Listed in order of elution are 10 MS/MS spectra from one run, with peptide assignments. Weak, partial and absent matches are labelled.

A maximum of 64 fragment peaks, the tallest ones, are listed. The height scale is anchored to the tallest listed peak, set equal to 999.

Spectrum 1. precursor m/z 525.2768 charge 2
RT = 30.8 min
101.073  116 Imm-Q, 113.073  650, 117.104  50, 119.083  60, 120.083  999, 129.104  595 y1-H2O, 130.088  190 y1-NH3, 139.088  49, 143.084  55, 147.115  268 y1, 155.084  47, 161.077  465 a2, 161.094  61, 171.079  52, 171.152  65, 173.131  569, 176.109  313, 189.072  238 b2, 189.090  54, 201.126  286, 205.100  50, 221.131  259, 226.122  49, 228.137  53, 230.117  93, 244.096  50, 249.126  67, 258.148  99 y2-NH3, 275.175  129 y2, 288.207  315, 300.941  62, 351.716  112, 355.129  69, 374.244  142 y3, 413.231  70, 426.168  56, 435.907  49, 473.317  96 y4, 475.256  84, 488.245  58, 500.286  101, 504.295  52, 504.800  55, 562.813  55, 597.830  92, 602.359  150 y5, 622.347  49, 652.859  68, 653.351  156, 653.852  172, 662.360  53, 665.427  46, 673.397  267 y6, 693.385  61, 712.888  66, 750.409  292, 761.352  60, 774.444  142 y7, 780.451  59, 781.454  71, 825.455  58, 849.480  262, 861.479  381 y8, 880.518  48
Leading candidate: GMSTAEVVQK [0.99]
Calculated monoisotopic mass: 1048.5223 Da | Matched intensity: 33% | Backbone bonds with an ion: 8 of 9

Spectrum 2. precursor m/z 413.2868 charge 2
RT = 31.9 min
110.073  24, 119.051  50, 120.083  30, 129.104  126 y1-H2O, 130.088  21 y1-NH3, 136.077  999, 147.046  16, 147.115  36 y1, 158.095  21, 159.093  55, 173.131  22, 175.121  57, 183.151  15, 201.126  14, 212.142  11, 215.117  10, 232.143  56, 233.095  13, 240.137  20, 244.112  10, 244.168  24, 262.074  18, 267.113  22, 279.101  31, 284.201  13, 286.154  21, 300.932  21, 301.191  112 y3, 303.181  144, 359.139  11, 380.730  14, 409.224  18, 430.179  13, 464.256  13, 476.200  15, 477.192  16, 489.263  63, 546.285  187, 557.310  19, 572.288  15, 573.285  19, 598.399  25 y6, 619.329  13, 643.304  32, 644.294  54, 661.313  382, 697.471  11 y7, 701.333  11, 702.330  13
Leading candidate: KVIAIPGK [0.60]; else KVVVVPGK [0.30]
The evidence is split between these peptides.

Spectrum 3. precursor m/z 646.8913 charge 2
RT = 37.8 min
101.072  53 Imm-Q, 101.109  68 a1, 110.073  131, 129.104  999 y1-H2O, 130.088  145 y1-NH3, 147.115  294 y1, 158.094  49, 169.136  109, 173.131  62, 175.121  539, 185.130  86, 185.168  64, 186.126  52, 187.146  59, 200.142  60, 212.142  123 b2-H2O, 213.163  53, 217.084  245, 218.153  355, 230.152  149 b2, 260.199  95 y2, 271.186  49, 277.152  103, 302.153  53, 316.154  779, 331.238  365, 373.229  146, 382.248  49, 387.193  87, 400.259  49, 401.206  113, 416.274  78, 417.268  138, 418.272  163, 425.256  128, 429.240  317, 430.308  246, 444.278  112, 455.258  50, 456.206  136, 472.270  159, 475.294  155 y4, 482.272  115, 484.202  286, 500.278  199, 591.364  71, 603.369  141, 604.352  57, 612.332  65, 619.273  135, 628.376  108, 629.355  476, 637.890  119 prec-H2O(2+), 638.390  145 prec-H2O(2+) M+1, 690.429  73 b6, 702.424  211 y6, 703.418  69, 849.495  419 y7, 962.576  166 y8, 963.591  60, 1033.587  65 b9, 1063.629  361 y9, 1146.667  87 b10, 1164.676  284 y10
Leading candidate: KTTIFVQSQIK [0.99]
Calculated monoisotopic mass: 1291.7500 Da | Matched intensity: 37% | Backbone bonds with an ion: 9 of 10

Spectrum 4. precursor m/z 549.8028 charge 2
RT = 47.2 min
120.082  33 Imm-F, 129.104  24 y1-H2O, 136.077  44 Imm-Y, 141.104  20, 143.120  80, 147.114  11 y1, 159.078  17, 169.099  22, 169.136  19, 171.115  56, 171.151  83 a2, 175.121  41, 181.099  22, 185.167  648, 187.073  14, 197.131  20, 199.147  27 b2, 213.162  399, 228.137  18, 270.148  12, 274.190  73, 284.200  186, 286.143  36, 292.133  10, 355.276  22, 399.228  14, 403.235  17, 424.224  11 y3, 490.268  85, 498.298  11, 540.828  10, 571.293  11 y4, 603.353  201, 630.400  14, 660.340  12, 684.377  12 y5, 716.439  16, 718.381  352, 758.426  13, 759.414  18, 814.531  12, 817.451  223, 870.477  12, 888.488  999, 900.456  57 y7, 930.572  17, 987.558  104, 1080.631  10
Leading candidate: VVSELFNYK [0.90]
Calculated monoisotopic mass: 1097.5757 Da | Matched intensity: 7% | Backbone bonds with an ion: 5 of 8

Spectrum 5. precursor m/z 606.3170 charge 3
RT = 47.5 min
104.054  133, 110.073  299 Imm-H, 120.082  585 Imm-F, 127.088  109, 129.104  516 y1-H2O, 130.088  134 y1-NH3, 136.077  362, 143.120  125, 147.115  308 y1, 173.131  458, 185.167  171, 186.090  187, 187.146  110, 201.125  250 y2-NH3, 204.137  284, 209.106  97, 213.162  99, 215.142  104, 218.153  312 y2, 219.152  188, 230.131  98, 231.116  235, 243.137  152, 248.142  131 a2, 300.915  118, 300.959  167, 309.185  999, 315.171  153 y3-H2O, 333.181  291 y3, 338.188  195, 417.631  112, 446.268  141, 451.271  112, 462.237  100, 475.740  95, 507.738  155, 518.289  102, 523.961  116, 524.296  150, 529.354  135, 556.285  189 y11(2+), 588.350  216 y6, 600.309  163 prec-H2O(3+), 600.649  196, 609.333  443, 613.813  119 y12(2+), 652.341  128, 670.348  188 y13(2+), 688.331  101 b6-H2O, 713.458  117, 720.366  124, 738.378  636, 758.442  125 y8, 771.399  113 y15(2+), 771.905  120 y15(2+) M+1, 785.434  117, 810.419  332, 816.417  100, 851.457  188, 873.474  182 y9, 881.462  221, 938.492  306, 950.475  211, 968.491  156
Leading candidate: QFTTLDTHDGIGVVDAK [0.99]
Calculated monoisotopic mass: 1815.9003 Da | Matched intensity: 34% | Backbone bonds with an ion: 10 of 16
Probably mixed in: LSHISTGGGASLEYLEGK, 3+, precursor 606.99. Ions: y2 204.14, b4 451.27, y5 609.33, b9 810.42, y7 851.46, y8 938.49, b11 968.49

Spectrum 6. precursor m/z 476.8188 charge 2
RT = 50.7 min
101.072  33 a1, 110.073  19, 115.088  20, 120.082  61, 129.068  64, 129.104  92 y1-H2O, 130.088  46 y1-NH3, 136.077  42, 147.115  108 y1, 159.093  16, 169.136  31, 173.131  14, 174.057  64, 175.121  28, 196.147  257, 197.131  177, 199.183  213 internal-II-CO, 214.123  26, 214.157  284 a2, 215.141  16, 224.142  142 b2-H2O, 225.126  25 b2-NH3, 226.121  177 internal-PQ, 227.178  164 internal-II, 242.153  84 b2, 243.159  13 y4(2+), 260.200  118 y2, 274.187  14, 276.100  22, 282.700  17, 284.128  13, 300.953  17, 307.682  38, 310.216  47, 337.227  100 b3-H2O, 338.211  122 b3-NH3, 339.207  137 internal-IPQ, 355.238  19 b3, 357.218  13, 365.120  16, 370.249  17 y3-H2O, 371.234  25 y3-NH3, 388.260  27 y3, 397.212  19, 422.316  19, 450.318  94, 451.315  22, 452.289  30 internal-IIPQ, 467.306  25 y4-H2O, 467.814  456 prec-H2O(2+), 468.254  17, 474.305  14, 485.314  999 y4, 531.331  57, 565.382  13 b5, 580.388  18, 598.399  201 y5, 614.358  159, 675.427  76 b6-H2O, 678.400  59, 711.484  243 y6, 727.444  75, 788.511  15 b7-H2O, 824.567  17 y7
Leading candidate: QIIIPQLK [0.99]
Calculated monoisotopic mass: 951.6117 Da | Matched intensity: 72% | Backbone bonds with an ion: 7 of 7

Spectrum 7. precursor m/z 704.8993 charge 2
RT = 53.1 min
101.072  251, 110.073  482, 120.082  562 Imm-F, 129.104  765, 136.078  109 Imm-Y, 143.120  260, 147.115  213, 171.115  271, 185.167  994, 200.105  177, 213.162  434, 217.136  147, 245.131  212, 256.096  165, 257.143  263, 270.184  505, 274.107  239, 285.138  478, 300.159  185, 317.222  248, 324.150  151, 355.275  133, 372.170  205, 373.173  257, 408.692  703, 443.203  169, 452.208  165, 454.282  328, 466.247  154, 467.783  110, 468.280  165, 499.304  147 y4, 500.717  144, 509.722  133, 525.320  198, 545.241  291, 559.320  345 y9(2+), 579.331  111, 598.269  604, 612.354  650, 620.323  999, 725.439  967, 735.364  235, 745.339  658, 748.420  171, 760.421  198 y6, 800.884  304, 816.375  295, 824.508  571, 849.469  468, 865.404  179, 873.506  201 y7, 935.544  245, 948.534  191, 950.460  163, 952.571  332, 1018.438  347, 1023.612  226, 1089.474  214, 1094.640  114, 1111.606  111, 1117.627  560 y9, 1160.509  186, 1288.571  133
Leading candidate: KYPFINFPLNR [0.90]
Calculated monoisotopic mass: 1407.7663 Da | Matched intensity: 11% | Backbone bonds with an ion: 4 of 10

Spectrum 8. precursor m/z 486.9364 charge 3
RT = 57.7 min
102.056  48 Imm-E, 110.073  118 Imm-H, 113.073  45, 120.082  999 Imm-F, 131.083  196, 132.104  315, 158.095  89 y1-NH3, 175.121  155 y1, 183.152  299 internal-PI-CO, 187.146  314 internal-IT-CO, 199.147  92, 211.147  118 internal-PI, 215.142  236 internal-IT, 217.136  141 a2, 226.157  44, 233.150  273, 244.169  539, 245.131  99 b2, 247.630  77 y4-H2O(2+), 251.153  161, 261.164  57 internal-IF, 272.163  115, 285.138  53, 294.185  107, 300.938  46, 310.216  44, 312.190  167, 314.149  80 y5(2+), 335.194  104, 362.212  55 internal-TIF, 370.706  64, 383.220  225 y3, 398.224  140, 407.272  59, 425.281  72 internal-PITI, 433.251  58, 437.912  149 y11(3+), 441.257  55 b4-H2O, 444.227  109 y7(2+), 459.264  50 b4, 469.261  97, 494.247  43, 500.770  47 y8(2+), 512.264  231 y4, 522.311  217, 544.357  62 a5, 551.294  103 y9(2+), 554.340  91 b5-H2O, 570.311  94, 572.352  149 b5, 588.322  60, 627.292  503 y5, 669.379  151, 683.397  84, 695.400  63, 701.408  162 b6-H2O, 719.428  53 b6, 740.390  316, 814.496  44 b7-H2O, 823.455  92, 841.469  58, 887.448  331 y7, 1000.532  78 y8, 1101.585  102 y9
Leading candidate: FPITIFLDEAHR [0.99]
Calculated monoisotopic mass: 1457.7667 Da | Matched intensity: 59% | Backbone bonds with an ion: 10 of 11

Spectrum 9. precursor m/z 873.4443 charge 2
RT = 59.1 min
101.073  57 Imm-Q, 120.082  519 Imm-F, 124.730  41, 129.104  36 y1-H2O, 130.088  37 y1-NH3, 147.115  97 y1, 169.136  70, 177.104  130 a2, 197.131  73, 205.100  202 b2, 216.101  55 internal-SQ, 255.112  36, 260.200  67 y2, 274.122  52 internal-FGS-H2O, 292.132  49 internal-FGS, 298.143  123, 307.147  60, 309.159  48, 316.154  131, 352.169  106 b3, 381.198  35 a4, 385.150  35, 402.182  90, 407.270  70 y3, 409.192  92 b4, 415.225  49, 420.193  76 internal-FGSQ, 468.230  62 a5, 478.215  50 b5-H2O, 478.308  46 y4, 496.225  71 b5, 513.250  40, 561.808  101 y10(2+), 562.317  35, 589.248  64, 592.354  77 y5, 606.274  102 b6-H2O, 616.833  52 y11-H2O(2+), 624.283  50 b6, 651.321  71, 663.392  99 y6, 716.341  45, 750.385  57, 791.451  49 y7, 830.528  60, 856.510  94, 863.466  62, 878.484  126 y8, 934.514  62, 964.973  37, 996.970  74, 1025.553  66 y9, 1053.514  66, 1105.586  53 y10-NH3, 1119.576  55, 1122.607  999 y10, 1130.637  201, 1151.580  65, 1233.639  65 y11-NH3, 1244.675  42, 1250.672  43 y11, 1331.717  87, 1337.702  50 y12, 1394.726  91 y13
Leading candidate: GFFGSQPFSQANAFLK [0.99]
Calculated monoisotopic mass: 1744.8573 Da | Matched intensity: 67% | Backbone bonds with an ion: 14 of 15
Probably mixed in: DSLVSNPVALVSQSMAK, 2+, precursor 873.47. Ions: b3 316.15, b4 415.23, y6 651.32, y7 750.39, y9 934.51, y11 1130.64, y12 1244.68, y13 1331.72

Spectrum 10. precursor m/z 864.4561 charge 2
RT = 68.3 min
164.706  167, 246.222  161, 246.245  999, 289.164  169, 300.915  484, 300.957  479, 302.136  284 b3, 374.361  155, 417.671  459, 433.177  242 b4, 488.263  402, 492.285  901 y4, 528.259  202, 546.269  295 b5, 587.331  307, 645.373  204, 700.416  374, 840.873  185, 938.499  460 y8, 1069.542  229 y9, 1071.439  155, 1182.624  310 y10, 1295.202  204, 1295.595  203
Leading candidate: ATEMIIMGFIEPFTK [0.90]
Calculated monoisotopic mass: 1726.8674 Da | Matched intensity: 34% | Backbone bonds with an ion: 6 of 14

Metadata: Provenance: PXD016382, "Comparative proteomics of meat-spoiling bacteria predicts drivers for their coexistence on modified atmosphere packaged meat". The sample: material: bacterial cells; medium: meat simulation medium; time: exponential growth phase. Digestion of the proteins employed trypsin. The instrument in this experiment was Q Exactive HF-X; ions were fragmented by HCD.